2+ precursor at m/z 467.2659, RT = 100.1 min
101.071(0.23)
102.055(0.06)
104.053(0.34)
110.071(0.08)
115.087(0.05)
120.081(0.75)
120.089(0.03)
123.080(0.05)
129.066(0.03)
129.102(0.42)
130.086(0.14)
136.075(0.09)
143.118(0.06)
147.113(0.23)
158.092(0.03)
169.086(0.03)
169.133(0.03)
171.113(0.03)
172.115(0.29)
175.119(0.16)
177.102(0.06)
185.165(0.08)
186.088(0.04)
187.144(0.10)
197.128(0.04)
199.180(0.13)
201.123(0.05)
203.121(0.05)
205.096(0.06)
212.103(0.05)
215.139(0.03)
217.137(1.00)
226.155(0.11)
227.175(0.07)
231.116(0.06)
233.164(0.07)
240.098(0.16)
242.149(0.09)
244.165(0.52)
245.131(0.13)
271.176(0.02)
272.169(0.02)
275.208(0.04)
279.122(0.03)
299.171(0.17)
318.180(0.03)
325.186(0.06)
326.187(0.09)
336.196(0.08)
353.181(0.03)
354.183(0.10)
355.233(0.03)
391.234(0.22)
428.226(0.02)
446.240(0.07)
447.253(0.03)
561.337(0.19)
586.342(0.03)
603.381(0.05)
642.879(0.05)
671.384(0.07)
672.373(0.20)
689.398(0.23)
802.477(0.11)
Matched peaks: 147.113 -> y1; 244.165 -> y2; 391.234 -> y3; 561.337 -> y5; 689.398 -> y6; 802.477 -> y7; 245.131 -> b2; 129.102 -> y1-H2O; 130.086 -> y1-NH3; 226.155 -> y2-H2O; 672.373 -> y6-NH3; 217.137 -> a2; 143.118 -> internal GI-CO; 158.092 -> internal QG-CO; 171.113 -> internal GI; 186.088 -> internal QG; 242.149 -> internal LQ; 299.171 -> internal LQG; 318.180 -> internal GIF; 446.240 -> internal QGIF; 101.071 -> imm Q; 104.053 -> imm M; 120.081 -> imm F
Proposed sequence: MLQGIFPK (0.99)
PTMs: none | Molecular formula: C44H72N10O10S | Precursor mass error: +2.0 ppm | Matched intensity: 67% | Protein: Dedicator of cytokinesis protein 2 (DOCK2, Q92608) | Species: Homo sapiens | Residues the ladder does not order: G4-I5

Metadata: Sample: Homo sapiens. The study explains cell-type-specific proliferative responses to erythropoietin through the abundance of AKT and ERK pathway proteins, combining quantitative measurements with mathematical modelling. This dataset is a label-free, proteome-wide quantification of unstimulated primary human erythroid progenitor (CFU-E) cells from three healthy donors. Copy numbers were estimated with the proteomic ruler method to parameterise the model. Protease: trypsin. Precursor fragmentation: HCD.